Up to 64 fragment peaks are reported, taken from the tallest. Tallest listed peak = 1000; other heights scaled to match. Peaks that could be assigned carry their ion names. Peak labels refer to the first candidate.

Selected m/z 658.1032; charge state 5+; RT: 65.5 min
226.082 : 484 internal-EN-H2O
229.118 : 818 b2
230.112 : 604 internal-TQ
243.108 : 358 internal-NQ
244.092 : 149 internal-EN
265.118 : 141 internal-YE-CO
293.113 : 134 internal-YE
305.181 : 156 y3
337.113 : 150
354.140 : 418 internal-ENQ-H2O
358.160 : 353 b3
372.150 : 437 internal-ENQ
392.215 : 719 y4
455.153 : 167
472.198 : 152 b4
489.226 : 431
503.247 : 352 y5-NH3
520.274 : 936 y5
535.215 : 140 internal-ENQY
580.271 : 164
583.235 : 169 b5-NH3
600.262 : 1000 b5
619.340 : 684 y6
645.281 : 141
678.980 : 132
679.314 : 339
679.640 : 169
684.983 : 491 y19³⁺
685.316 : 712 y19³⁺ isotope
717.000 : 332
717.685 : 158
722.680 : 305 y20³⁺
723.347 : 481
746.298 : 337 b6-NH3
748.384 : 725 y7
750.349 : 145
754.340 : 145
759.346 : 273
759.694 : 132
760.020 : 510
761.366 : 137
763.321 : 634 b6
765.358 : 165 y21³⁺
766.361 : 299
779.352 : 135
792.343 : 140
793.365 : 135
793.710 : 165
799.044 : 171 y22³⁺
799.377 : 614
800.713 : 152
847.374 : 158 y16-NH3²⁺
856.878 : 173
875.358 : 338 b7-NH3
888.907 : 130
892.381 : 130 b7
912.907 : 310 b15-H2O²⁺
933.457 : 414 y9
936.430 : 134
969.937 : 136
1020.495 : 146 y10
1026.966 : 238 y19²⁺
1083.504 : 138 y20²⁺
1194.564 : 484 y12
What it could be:
1) DIENQYETQITQIEHEVSSSGQEVQSSAK with a sodium ion in place of a proton (+21.982 Da) (unlocalised) 90%
Precursor neutral mass: 3285.480 Da

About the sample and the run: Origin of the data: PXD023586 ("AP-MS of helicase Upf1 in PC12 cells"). Experimental condition: organism: Rattus norvegicus; strain: PC12; material: cells; treatment: none (naive); extract: immunoprecipitate, on-bead tryptic digest; mixed pair: Upf1 IP (heavy 18O) and IgG control IP (light 16O). For digestion, trypsin was used. Acquisition: HCD on Q Exactive.